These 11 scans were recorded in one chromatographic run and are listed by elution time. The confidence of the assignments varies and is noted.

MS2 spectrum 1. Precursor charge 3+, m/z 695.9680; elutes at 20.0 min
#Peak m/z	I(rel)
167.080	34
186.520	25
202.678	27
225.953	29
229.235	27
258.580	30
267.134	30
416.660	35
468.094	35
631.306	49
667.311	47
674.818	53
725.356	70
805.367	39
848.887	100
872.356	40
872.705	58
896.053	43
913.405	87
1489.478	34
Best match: EMESC(cam)TSAAERDGSGTNKR (90%)
Precursor mass error: -1.4 ppm
Annotation: [(631.306, "y(12)(2+)"), (725.356, "y(14)(2+)"), (805.367, "y(15)(2+)"), (848.887, "y(16)(2+)"), (913.405, "y(17)(2+)")]

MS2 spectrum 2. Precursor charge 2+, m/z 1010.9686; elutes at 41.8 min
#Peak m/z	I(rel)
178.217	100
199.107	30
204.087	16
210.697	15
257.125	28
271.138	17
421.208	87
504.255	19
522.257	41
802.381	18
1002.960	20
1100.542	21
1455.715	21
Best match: AAQQAASSSGQGQQAQTPTGF (60%)
Annotation: [(199.107, "internal TP"), (257.125, "internal QQ"), (271.138, "b(3)"), (421.208, "y(4)"), (504.255, "y(5)-H2O"), (522.257, "y(5)"), (802.381, "b(9)")]

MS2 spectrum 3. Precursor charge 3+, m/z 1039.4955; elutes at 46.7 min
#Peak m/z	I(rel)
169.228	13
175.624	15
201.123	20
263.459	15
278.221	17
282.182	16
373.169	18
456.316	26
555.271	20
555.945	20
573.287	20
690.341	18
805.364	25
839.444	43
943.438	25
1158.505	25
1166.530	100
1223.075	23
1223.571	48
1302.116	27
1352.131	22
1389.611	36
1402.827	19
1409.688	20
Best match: VTVDTGVIPASEEKAETPTAAEDDNEGDKK (60%)
Annotation: [(201.123, "b(2)"), (282.182, "b(3)-H2O"), (373.169, "internal VDTG"), (573.287, "b(6)"), (690.341, "y(6)"), (805.364, "y(7)"), (1166.530, "y(22)(2+)"), (1223.075, "y(23)(2+)"), (1223.571, "y(23)(2+) 13C"), (1389.611, "y(13)")]

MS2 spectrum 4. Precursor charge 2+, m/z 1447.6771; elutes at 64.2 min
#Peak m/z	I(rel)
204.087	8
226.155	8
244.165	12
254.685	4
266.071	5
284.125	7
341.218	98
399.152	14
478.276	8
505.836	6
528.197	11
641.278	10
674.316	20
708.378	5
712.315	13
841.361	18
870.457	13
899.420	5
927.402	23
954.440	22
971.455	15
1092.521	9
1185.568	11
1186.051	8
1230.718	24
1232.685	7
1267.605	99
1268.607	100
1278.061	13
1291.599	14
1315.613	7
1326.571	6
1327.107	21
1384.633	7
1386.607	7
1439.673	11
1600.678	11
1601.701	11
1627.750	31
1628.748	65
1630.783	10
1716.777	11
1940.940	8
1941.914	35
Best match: LEAPDADELPKGEFDPGQDTYQHPPK (90%)
Precursor mass error: -0.3 ppm
Annotation: [(226.155, "y(2)-H2O"), (244.165, "y(2)"), (284.125, "internal APD"), (341.218, "y(3)"), (399.152, "internal PDAD"), (478.276, "y(4)"), (528.197, "internal PDADE"), (641.278, "internal PDADEL"), (674.316, "internal PKGEFD"), (712.315, "b(7)"), (841.361, "b(8)"), (870.457, "y(7)"), (954.440, "b(9)"), (1267.605, "y(11)"), (1268.607, "y(11) 13C"), (1627.750, "b(15)")]

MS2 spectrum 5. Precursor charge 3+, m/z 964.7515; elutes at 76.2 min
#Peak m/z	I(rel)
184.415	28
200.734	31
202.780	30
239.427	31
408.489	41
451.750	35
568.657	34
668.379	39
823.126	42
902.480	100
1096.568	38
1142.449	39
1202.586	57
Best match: LHGGFDSDC(cam)SEDGEALNGEPELDLTSK (60%)
Annotation: [(451.750, "y(8)(2+)"), (902.480, "y(8)"), (1202.586, "y(11)")]

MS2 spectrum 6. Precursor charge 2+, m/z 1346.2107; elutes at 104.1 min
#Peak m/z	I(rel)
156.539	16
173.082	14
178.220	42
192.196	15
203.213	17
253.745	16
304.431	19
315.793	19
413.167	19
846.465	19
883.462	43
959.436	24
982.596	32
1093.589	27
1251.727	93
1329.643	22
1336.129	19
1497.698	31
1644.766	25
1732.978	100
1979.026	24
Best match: QETAQISSNPPTSVPTAPALSSVIAPK (60%)
Annotation: [(413.167, "b(4)-NH3"), (959.436, "b(9)"), (982.596, "y(10)"), (1251.727, "y(13)"), (1732.978, "y(18)")]

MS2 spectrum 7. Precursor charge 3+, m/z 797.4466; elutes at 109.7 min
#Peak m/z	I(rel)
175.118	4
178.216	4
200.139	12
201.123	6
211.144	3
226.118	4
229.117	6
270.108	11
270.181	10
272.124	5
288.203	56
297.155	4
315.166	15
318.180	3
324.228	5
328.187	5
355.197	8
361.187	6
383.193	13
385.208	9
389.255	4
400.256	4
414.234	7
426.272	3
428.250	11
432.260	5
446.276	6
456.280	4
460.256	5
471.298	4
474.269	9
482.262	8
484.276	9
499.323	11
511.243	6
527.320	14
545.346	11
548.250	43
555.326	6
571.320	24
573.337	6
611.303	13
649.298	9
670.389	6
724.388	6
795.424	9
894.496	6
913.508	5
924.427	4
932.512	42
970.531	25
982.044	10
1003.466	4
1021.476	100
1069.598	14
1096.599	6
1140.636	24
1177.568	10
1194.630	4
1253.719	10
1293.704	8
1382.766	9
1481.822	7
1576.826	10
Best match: AKDIVPGDIVEIAVGDKVPADIR (99%)
Precursor mass error: -1.5 ppm
Annotation: [(175.118, "y(1)"), (200.139, "b(2)"), (201.123, "internal DI-CO"), (229.117, "internal DI"), (270.108, "internal PGD"), (272.124, "internal VGD"), (288.203, "y(2)"), (297.155, "b(3)-H2O"), (315.166, "b(3)"), (328.187, "internal DIV"), (383.193, "internal PGDI"), (385.208, "internal GDIV"), (400.256, "a(4)"), (428.250, "b(4)"), (456.280, "internal KDIV"), (474.269, "y(4)"), (482.262, "internal PGDIV"), (499.323, "a(5)"), (527.320, "b(5)"), (571.320, "y(5)"), (611.303, "internal PGDIVE"), (670.389, "y(6)"), (913.508, "y(8)"), (932.512, "y(18)(2+)"), (970.531, "y(9)"), (982.044, "y(19)(2+)"), (1069.598, "y(10)"), (1140.636, "y(11)"), (1253.719, "y(12)"), (1382.766, "y(13)"), (1481.822, "y(14)")]
Looks chimeric with: GVLFGVPGAFTPGC(cam)SK, charge 2, m/z 797.41; its peaks: b(3) 270.181, y(5) 548.250, b(6) 573.337, y(6) 649.298, y(9) 924.427, y(10) 1021.476, y(12) 1177.568

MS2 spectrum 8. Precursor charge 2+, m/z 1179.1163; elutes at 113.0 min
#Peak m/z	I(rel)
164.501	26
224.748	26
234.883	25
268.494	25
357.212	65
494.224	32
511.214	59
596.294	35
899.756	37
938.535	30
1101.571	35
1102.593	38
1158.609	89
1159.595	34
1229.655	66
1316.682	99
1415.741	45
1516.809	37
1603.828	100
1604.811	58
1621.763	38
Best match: QAAGAELLSTVSAGPSSVVSLQER (90%)
Precursor mass error: -2.3 ppm
Annotation: [(511.214, "b(6)-NH3"), (1101.571, "y(10)"), (1158.609, "y(11)"), (1229.655, "y(12)"), (1316.682, "y(13)"), (1415.741, "y(14)"), (1516.809, "y(15)"), (1603.828, "y(16)")]

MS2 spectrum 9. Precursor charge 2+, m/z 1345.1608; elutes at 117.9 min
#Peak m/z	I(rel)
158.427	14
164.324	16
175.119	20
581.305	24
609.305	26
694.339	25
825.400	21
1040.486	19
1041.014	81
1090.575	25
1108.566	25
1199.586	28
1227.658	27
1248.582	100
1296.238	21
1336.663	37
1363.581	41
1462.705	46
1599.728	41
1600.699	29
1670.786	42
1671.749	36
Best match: YGAFGLPITVAHVDGQTHMLFGSDR (90%)
Precursor mass error: -1.8 ppm
Annotation: [(175.119, "y(1)"), (581.305, "a(6)"), (609.305, "b(6)"), (694.339, "y(6)"), (825.400, "y(7)"), (1041.014, "y(19)(2+)"), (1090.575, "b(11)"), (1199.586, "y(22)(2+)"), (1227.658, "b(12)"), (1248.582, "y(11)"), (1336.663, "precursor-NH3(2+)"), (1363.581, "y(12)"), (1599.728, "y(14)"), (1670.786, "y(15)")]

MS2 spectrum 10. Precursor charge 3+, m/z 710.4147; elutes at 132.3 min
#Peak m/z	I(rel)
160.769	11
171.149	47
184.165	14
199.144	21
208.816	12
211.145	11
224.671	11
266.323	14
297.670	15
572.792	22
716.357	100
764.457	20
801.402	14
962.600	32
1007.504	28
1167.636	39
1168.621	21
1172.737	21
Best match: VVSLLLSHLPLLQPGNTEAK (60%)
Annotation: [(171.149, "a(2)"), (199.144, "b(2)"), (211.145, "internal LP"), (716.357, "y(7)"), (962.600, "b(9)"), (1167.636, "y(11)"), (1172.737, "b(11)")]

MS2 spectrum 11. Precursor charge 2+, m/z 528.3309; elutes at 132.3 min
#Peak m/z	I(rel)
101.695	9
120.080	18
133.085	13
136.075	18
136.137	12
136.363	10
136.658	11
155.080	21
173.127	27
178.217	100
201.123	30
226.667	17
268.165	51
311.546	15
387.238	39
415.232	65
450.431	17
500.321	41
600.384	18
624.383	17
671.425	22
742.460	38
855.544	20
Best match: SLLAALAALGR (90%)
Precursor mass error: -2.5 ppm
Annotation: [(173.127, "a(2)"), (201.123, "b(2)"), (600.384, "y(6)"), (671.425, "y(7)"), (742.460, "y(8)"), (855.544, "y(9)")]

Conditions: The sample was obtained from Homo sapiens. The sample: material: retinal pigment epithelium, organelle-enriched fraction; clinical group: early AMD (Minnesota Grading System stage 2). Enzymatic digestion was performed using trypsin. The instrument was Orbitrap Fusion Lumos.